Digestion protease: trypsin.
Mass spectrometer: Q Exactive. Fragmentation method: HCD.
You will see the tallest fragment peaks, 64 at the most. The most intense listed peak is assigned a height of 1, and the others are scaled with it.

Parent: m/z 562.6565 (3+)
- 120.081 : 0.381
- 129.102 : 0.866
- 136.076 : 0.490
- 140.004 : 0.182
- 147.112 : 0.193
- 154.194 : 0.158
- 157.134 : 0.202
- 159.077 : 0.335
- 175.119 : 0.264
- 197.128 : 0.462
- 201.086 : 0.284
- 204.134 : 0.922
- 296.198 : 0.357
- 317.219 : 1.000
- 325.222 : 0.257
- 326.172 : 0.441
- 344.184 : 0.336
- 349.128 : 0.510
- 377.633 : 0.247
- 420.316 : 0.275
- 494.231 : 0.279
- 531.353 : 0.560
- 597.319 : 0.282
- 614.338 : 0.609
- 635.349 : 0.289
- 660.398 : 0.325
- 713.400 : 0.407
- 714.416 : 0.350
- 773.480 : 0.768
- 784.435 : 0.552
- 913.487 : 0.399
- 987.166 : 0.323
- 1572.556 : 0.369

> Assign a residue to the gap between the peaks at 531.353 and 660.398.
Measured gap 129.045 versus residue mass 129.043: a match to glutamate (E).

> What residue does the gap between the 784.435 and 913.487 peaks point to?
Spacing 129.052 -> glutamate (E), residue mass 129.043.

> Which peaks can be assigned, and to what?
{"y1 +K": 147.112, "y2 +G": 204.134, "y3 +L": 317.219, "y5 +TL": 531.353, "y6 +E": 660.398, "y7 +L": 773.480, "b2 +AS": 159.077, "b6": 614.338, "b7 +V": 713.400, "b8 +A": 784.435, "b9 +E": 913.487, "y1-18": 129.102, "internal-PV": 197.128, "internal-AE": 201.086, "internal-PVV": 296.198, "internal-KPV": 325.222, "internal-LET-18": 326.172, "internal-LET": 344.184}

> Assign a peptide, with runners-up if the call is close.
ASMKPVVAELETLLGK
Estimated confidence: high

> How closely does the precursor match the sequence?
The error is +2.6 ppm relative to the theoretical m/z of 562.6551.

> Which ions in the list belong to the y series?
y1, y2, y3, y5, y6 and y7.

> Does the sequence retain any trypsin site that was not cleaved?
None present.